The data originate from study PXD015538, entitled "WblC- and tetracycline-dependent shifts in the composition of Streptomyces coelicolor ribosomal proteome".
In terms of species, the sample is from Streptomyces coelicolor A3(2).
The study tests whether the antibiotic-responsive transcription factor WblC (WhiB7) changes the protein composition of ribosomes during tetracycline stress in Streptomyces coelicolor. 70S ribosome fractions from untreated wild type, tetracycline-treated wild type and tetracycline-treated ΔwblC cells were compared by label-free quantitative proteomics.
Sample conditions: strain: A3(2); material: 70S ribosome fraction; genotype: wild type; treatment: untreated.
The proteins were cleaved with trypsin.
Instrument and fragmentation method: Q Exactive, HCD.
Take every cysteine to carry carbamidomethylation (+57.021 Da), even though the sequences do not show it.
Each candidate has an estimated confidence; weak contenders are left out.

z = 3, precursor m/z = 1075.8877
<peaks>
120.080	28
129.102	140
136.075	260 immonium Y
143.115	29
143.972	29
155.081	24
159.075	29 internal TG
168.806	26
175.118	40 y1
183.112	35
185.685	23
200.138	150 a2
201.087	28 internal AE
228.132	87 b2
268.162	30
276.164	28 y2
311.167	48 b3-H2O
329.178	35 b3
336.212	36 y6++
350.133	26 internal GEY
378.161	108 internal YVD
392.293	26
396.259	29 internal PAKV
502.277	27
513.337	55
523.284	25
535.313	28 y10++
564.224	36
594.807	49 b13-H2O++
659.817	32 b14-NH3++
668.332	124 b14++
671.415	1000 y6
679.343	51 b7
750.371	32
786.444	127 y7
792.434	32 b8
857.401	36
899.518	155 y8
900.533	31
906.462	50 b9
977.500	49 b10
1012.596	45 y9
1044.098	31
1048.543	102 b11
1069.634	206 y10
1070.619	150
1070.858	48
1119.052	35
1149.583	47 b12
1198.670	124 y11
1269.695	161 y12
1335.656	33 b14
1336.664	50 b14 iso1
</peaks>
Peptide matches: {"NLTVGHGLNAATGEYVDMIAEGIIDPAKVTR": "high, 99%"}
Modified residues: none | Molecular formula: C140H229N39O46S | Cleavages seen: 18 of 30 | Protein match: Chaperonin GroEL 2 (groEL2, Q9KXU5) | Protein positions: 468-498 | Species: Streptomyces coelicolor